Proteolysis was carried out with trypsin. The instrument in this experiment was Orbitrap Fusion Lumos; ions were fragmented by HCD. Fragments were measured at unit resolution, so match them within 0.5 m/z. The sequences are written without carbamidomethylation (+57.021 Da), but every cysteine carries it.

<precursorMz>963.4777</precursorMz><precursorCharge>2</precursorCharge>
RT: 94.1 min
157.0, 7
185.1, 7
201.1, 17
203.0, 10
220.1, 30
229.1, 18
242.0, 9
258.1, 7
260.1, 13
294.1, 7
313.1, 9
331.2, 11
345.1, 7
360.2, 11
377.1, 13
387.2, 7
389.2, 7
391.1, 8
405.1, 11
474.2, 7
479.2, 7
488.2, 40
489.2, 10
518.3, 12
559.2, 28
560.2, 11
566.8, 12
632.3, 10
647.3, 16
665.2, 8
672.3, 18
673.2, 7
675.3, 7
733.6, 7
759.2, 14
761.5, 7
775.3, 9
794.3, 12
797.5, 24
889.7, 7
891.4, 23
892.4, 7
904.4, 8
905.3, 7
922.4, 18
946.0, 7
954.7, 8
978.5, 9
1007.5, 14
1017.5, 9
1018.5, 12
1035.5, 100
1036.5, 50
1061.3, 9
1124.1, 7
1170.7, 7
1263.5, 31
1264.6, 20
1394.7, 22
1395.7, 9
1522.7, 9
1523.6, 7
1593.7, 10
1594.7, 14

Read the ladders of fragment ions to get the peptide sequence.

Precursor m/z = 963.4777, charge = 2+, neutral mass = 1924.941 Da.

y ladder as read from the C-terminus, with water plus a proton (19.018) as the base:
y2 220.1: +201.1 = a gap, perhaps N + S
y? 794.3: +574.2 = unidentified residues
y? 891.4: +97.1 = P
Gap from the last y ion to MH+: 1034.5 = unidentified residues

The b ladder begins at 1.007 (a proton) and is read from the N-terminus:
b2 242.0: +241.0 = a gap, perhaps K/Q + L/I
b4 518.3: +276.3 = a gap, perhaps E + F, or E + M(+15.99), or L/I + Y
b5 647.3: +129.0 = E
b6 775.3: +128.0 = K/Q
b7 922.4: +147.1 = F
b8 1035.5: +113.1 = L/I
b10 1263.5: +228.0 = a gap, perhaps D + L/I, or E + V, or M + P, or N + N
b11 1394.7: +131.2 = M
b12 1522.7: +128.0 = K/Q
b13 1593.7: +71.0 = A
Taking water and the last b ion from MH+ leaves 314.2 = a gap, perhaps K/Q + W

Joining the ladders at b 1263.5 and y 794.3: 130.8 = M
Joining the ladders at b 1593.7 and y 220.1: 113.2 = L/I

What the steps support is {241.0}{276.3}E(K/Q)FLPMM(K/Q)AL{201.1}; they leave the rest open. L is written for L/I.

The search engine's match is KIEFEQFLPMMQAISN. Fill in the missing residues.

KI weighs 241.179, for the gap of 241.0.
EF weighs 276.111, for the gap of 276.3.
SN weighs 201.075, for the gap of 201.1.
Its calculated mass is 1924.943 Da, and the precursor gives 1924.941.

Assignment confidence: near certain
Peaks accounted for: 1035.5 b8, 1036.5 b8 isotope, 1263.5 b10, 220.1 y2, 797.5 b13++, 891.4 y8, 1394.7 b11, 1264.6 b10 isotope, 922.4 b7, 647.3 b5, 1007.5 a8, 1018.5 b8-NH3, 566.8 b9++, 518.3 b4, 794.3 y7, 632.3 b10++, 203.0 y2-NH3, 1593.7 b13, 1017.5 b8-H2O, 1395.7 b11 isotope, 1522.7 b12, 242.0 b2, 775.3 b6, 954.7 precursor-H2O++, 904.4 b7-H2O, 892.4 y8 isotope, 1523.6 b12 isotope, 387.2 y4-NH3